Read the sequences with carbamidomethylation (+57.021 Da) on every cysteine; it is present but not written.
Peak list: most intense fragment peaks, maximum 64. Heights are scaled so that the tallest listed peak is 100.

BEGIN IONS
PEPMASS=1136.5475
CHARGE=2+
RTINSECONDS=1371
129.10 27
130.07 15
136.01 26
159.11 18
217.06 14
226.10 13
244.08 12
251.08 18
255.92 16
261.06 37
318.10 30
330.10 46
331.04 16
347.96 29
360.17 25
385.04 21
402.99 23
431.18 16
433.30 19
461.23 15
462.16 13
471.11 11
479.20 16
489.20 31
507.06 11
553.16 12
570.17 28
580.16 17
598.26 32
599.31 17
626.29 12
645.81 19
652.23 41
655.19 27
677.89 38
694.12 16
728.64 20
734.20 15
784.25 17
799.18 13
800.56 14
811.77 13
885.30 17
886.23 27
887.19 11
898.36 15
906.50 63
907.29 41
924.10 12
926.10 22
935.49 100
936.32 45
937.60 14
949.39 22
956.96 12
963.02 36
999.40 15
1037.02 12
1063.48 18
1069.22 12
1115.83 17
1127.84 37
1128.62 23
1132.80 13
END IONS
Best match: FSIIHGETNSSNVSFYEVNK
How sure: 0.99
PTMs: none | Formula: C101H150N26O34 | Calculated monoisotopic mass: 2271.0808 Da | Cleavages seen: 13 of 19 | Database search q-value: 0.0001 | Organism: Drosophila melanogaster | Neutral mass: 2271.080 Da
Peak labels: 129.10 y1-H2O; 136.01 imm Y; 217.06 b2-H2O; 244.08 y2-NH3; 261.06 y2; 330.10 b3-H2O; 347.96 b3; 360.17 y3; 461.23 b4; 489.20 y4; 570.17 a5; 580.16 b5-H2O; 598.26 b5; 652.23 y5; 655.19 b6; 784.25 b7; 799.18 y6; 885.30 b8; 886.23 y7; 887.19 y7 isotope; 906.50 y16^2; 963.02 y17^2; 999.40 b9; 1127.84 p-H2O^2

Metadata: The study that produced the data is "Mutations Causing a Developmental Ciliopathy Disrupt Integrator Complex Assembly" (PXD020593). The study's record names Drosophila melanogaster and Homo sapiens. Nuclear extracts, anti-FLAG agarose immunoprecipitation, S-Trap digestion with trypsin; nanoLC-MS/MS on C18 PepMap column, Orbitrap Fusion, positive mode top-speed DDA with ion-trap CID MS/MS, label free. The peptides result from digestion with trypsin. Data were collected on Orbitrap Fusion. The fragment scans are low resolution (about ±0.5 m/z).